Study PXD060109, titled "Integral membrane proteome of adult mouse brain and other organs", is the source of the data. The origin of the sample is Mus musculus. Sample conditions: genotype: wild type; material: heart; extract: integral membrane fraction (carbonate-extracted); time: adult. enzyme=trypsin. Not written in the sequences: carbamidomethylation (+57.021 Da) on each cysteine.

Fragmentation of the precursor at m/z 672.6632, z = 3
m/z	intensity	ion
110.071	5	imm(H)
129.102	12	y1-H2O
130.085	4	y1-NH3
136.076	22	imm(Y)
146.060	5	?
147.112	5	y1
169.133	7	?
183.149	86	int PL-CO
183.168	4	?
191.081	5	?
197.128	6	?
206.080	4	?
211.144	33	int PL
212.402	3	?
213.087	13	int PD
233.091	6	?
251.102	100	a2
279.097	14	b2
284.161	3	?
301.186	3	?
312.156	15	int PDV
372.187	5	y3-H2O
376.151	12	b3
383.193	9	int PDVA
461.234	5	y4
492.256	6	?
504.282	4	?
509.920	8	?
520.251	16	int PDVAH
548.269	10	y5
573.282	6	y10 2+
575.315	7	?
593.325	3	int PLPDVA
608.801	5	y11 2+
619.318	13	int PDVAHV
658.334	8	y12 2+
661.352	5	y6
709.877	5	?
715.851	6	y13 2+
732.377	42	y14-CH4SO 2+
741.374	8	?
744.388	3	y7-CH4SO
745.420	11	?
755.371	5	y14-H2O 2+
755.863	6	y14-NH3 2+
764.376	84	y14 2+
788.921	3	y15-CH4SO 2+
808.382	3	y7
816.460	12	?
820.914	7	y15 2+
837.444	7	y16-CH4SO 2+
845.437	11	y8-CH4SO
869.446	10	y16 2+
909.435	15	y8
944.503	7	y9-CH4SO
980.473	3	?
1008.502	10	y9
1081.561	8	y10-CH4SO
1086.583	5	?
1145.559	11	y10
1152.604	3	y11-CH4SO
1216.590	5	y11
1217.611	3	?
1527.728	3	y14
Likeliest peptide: DYPLPDVAHVTM[Oxidation]LSAS[Formyl]QK
How sure: fairly confident
Modified residues: oxidation on M12 and formylation on S16 | Calculated monoisotopic mass: 2014.9670 Da | Precursor error: +0.4 ppm | Matched intensity: 85% | Observed mass: 2014.968 Da